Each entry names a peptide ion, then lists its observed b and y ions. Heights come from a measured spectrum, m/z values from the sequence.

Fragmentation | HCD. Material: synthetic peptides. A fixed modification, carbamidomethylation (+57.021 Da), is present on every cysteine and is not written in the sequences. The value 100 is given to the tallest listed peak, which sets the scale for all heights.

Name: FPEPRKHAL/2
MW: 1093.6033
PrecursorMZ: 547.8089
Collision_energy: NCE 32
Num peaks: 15
132.102 3 y1
203.139 6 y2
245.128 14 b2
340.198 11 y3
361.227 23 y6^2
374.171 13 b3
425.748 6 y7^2
446.743 5 b7^2
474.275 100 y8^2
482.262 18 b8^2
721.447 92 y6
755.420 16 b6
850.489 34 y7
892.479 11 b7
947.542 27 y8

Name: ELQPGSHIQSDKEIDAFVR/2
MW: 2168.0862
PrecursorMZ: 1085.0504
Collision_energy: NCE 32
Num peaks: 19
175.119 12 y1
371.193 6 b3
421.256 4 y3
492.293 36 y4
720.404 8 y6
749.358 9 b7
779.405 9 y13^2
822.921 9 y14^2
849.446 6 y7
862.442 8 b8
899.958 100 y16^2
977.541 16 y8
1077.532 3 b10
1092.568 4 y9
1179.600 18 y10
1192.559 4 b11
1307.659 31 y11
1420.743 12 y12
1557.802 8 y13

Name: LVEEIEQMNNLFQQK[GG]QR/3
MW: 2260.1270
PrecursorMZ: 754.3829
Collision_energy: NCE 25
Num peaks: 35
175.119 16 y1
213.160 92 b2
303.178 21 y2
337.191 2 y4^2
342.202 22 b3
401.220 5 y5^2
471.245 41 b4
474.754 13 y6^2
531.296 5 y7^2
545.315 24 y3
584.329 14 b5
588.318 6 y8^2
645.339 12 y9^2
673.374 33 y4
710.859 23 y10^2
713.372 5 b6
774.889 30 y11^2
801.433 49 y5
839.410 60 y12^2
841.430 6 b7
895.952 39 y13^2
948.501 54 y6
960.473 29 y14^2
972.471 6 b8
1024.995 100 y15^2
1061.585 12 y7
1074.529 12 y16^2
1086.514 2 b9
1175.628 10 y8
1200.557 6 b10
1289.671 13 y9
1313.641 3 b11
1420.711 8 y10
1548.770 3 y11
1677.813 1 y12

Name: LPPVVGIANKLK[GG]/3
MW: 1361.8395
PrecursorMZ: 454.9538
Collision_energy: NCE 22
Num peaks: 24
211.144 30 b2
261.156 11 y1
308.692 3 y4^2
344.211 16 y5^2
374.240 11 y2
400.753 3 y6^2
407.265 5 b4
429.264 3 y7^2
478.798 4 y8^2
495.311 2 b10^2
502.335 6 y3
506.334 5 b5
528.332 1 y9^2
551.853 2 b11^2
563.355 48 b6
576.859 100 y10^2
616.378 35 y4
625.385 31 y11^2
676.439 25 b7
687.415 38 y5
747.476 3 b8
800.499 2 y6
857.520 8 y7
956.589 7 y8

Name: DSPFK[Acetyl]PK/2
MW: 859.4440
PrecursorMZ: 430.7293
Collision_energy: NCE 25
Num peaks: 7
203.066 9 b2
244.166 7 y2
329.700 100 y5^2
373.216 3 y6^2
414.271 7 y3
561.340 13 y4
658.392 31 y5

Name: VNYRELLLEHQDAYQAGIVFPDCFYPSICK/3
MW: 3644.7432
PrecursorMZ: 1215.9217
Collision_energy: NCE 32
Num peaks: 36
307.143 27 y2
420.228 10 y3
507.260 5 y4
604.312 100 y5
634.343 14 b10^2
643.781 7 y10^2
698.373 19 b11^2
717.315 8 y11^2
755.886 66 b12^2
767.376 20 y6
775.410 12 b6
791.405 68 b13^2
872.936 58 b14^2
888.494 22 b7
914.444 8 y7
936.966 64 b15^2
972.484 49 b16^2
1000.995 92 b17^2
1057.537 56 b18^2
1074.475 14 y8
1107.071 44 b19^2
1130.620 51 b9
1180.605 24 b20^2
1189.502 7 y9
1267.679 20 b10
1286.554 69 y10
1395.738 7 b11
1433.623 39 y11
1440.195 5 b24^2
1510.765 10 b12
1521.726 10 b25^2
1532.691 24 y12
1645.775 5 y13
1702.797 12 y14
1744.865 7 b14
1773.834 7 y15

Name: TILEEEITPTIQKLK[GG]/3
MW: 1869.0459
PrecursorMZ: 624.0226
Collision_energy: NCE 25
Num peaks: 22
215.139 46 b2
261.156 16 y1
328.223 9 b3
372.242 4 y5^2
374.240 6 y2
457.266 4 b4
471.293 100 y7^2
502.335 10 y3
521.816 13 y8^2
586.308 9 b5
630.393 25 y4
707.401 5 y11^2
715.351 33 b6
743.477 13 y5
771.922 11 y12^2
828.464 57 y13^2
844.525 11 y6
929.483 12 b8
941.578 68 y7
1042.625 14 y8
1127.583 2 b10
1155.710 2 y9

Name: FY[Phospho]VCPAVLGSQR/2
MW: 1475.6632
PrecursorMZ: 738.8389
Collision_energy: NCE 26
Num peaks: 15
175.119 14 y1
390.210 3 y3
391.105 59 b2
447.231 22 y4
490.174 43 b3
494.256 4 y9^2
560.315 35 y5
650.204 33 b4
659.383 9 y6
818.294 4 b6
827.473 100 y8
917.363 29 b7
987.504 44 y9
1030.447 3 b8
1086.572 35 y10

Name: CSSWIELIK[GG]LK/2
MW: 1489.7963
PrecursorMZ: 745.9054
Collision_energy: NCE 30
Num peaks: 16
147.113 10 y1
248.070 44 b2
260.197 13 y2
335.102 37 b3
502.335 46 y3
521.181 17 b4
615.419 33 y4
634.265 5 b5
728.503 31 y5
763.308 5 b6
857.545 100 y6
876.392 10 b7
970.630 85 y7
1156.709 35 y8
1243.741 35 y9
1330.773 5 y10

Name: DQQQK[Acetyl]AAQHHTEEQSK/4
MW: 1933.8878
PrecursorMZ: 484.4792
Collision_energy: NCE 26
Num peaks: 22
147.113 7 y1
234.145 5 y2
244.093 72 b2
335.661 18 b5^2
372.151 9 b3
422.534 8 y11^3
429.701 8 y7^2
479.236 42 y12^3
491.246 9 y4
498.231 25 y8^2
500.210 22 b4
521.922 45 y13^3
562.260 10 y9^2
564.608 61 y14^3
597.779 83 y10^2
607.294 20 y15^3
633.297 100 y11^2
670.315 7 b5
718.350 26 y12^2
721.336 11 y6
782.379 6 y13^2
858.395 8 y7

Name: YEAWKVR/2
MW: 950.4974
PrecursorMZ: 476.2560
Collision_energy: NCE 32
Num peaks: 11
175.119 15 y1
274.187 11 y2
293.113 38 b2
294.684 4 y4^2
330.203 14 y5^2
364.150 8 b3
394.724 9 y6^2
402.282 27 y3
588.362 36 y4
659.399 100 y5
788.441 37 y6

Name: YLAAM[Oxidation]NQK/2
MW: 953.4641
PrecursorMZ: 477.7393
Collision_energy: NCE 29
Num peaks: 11
147.113 25 y1
275.171 1 y2
277.155 27 b2
339.666 1 y6^2
348.192 5 b3
389.214 9 y3
396.208 1 y7^2
536.250 10 y4
607.287 25 y5
678.324 100 y6
791.408 15 y7

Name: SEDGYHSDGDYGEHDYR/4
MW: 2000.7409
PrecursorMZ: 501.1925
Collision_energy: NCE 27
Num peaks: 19
217.082 22 b2
295.638 8 y4^2
332.109 2 b3
338.182 21 y2
360.159 1 y5^2
388.670 4 y6^2
453.209 4 y3
470.201 31 y7^2
484.192 15 y12^3
538.547 3 y13^3
556.226 5 y9^2
557.554 21 y14^3
595.896 100 y15^3
613.739 3 y10^2
638.910 11 y16^3
657.255 10 y11^2
719.311 1 y5
725.785 6 y12^2
776.332 3 y6